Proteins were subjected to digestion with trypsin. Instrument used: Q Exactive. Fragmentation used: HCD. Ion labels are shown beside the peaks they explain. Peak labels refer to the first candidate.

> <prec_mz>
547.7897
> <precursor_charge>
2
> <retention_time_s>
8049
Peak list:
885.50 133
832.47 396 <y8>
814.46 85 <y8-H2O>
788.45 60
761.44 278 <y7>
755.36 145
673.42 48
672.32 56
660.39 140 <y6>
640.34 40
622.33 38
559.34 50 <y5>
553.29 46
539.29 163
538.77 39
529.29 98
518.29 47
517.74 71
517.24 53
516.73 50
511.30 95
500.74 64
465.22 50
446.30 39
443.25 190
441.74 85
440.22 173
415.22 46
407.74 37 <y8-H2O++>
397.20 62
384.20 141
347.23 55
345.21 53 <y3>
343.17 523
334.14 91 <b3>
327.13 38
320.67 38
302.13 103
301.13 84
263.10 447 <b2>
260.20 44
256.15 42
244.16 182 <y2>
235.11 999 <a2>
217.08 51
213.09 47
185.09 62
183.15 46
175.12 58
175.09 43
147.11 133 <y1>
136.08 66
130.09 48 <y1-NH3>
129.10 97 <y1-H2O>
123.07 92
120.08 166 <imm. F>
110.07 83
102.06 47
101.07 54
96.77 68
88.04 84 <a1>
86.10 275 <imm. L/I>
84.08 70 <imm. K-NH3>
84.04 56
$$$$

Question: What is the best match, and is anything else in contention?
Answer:
* DFATTLTTPK, 0.99

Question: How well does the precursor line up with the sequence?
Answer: Calc. m/z 547.7900, error -0.6 ppm.

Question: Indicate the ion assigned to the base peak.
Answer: m/z 235.11, ion a2, the first 2 residues (DF), charge 1+, minus CO.

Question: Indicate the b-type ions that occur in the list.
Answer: b2 and b3.

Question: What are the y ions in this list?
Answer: y1, y2, y3, y5, y6, y7 and y8.